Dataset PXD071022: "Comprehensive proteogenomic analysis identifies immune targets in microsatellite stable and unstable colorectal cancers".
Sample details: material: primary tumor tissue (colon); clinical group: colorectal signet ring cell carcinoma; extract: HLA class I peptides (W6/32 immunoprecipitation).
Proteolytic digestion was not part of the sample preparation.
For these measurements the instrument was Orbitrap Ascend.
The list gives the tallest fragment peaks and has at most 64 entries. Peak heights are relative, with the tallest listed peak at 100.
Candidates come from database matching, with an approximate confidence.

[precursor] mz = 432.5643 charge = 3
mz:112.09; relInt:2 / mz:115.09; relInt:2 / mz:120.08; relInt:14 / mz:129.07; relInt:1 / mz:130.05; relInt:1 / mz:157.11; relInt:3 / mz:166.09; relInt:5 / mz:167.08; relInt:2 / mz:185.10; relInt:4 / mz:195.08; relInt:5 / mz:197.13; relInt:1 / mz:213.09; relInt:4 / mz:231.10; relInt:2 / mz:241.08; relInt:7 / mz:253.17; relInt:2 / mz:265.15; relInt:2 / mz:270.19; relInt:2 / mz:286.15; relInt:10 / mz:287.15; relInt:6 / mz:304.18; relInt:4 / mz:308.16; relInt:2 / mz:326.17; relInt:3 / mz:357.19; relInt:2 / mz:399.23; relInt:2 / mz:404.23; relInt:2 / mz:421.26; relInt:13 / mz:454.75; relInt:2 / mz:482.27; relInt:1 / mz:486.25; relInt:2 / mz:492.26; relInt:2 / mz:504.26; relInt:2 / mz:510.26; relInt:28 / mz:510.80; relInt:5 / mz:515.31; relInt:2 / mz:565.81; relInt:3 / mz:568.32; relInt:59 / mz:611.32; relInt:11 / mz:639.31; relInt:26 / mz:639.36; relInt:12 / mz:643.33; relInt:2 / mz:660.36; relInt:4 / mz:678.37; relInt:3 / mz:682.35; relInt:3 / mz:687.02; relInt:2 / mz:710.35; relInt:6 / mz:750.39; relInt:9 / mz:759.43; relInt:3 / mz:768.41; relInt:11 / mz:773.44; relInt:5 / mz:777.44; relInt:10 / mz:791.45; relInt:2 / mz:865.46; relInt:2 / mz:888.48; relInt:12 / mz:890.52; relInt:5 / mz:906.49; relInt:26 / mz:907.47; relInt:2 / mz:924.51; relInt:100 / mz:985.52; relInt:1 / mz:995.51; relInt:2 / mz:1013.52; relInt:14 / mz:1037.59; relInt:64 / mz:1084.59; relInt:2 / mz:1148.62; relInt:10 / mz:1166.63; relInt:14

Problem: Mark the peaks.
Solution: [(166.09, "y1 +F"), (265.15, "y2 +V"), (421.26, "y3 +R"), (568.32, "y4 +F"), (639.36, "y5 +A"), (768.41, "y6 +E"), (924.51, "y7 +R"), (1037.59, "y8 +I"), (1166.63, "y9 +E"), (404.23, "y3-NH3"), (750.39, "y6-H2O"), (906.49, "y7-H2O"), (907.47, "y7-NH3"), (1148.62, "y9-H2O"), (241.08, "b2-H2O"), (639.31, "b5-H2O"), (710.35, "b6-H2O"), (1013.52, "b8-H2O"), (231.10, "a2"), (270.19, "internal IR"), (286.15, "internal RE"), (304.18, "internal FR"), (357.19, "internal REA"), (399.23, "internal EIR"), (504.26, "internal REAF"), (112.09, "imm(R-NH3)"), (120.08, "imm(F)")]

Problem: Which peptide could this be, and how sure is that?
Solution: EEIREAFRVF (prob. 99%)

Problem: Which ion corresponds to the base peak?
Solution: m/z 924.51 corresponds to y7, i.e. the last 7 residues (REAFRVF), charge 1+.